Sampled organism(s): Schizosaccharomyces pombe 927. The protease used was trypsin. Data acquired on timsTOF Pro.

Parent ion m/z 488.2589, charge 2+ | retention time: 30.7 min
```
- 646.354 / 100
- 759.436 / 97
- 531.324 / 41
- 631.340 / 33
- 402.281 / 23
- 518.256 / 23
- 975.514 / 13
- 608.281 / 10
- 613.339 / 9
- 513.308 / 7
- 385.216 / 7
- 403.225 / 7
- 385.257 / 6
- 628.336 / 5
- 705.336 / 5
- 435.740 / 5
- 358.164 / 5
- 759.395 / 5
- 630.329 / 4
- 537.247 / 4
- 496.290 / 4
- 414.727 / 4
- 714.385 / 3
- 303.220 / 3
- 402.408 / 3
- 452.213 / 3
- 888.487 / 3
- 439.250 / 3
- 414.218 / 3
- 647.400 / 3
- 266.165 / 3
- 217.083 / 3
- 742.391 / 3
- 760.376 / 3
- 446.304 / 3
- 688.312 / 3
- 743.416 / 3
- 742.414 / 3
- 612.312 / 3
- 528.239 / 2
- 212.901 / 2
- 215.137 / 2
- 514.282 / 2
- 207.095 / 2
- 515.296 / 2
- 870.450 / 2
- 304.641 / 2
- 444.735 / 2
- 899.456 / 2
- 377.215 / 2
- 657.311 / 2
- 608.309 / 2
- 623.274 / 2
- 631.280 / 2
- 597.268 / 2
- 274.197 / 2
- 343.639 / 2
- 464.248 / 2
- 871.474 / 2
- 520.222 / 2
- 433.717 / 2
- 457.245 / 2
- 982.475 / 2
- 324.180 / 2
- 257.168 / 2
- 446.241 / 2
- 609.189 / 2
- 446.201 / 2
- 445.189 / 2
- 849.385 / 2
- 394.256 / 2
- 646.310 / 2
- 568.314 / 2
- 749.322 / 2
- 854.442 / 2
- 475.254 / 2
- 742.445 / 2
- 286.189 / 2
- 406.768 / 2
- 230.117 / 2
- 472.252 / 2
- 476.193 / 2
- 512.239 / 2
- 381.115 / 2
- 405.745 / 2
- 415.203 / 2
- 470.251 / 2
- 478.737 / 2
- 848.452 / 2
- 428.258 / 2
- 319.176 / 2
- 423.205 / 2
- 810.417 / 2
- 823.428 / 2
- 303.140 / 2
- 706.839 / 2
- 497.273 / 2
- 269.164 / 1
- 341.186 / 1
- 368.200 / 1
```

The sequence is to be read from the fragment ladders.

Precursor neutral mass is 974.503 Da (m/z 488.2589, charge state 2+).

From a start of water plus a proton (19.018), the y ions read from the C-terminal end:
y2 303.220: +284.202 = a gap, perhaps K + R
y3 402.281: +99.061 = V
y4 531.324: +129.043 = E
y5 646.354: +115.030 = D
y6 759.436: +113.082 = L/I
y7 888.487: +129.051 = E
Subtracting the last y ion from MH+: 87.02 = S

b series, N-terminal residue first, counted from a proton (1.007):
b2 217.083: +216.076 = a gap, perhaps D + T, or E + S
b4 445.189: +228.106 = a gap, perhaps D + L/I, or E + V, or M + P

So far the sequence reads SELDEV(284.202 Da), with masses in place of the unread parts. Leu and Ile weigh the same, so both are written L.

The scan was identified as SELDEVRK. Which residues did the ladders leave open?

The gap of 284.202 is RK, calculated 284.196.
Peptide mass: 974.503 Da (calculated).

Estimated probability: 0.99
Peak labels:
  303.220 y_2
  402.281 y_3
  531.324 y_4
  266.165 y_4++
  646.354 y_5
  759.436 y_6
  888.487 y_7
  444.735 y_7++
  217.083 b_2
  445.189 b_4
  415.203 b_7++
  286.189 y_2-NH3
  385.257 y_3-NH3
  513.308 y_4-H2O
  628.336 y_5-H2O
  742.414 y_6-NH3
  435.740 y_7-H2O++
  975.514 precursor
  385.216 int(EVR)
Looks chimeric with: LGTPAC[Carbamidomethyl]TTR (2+, m/z 488.75): y_3 377.215, y_4 537.247, y_5 608.281, y_6 705.336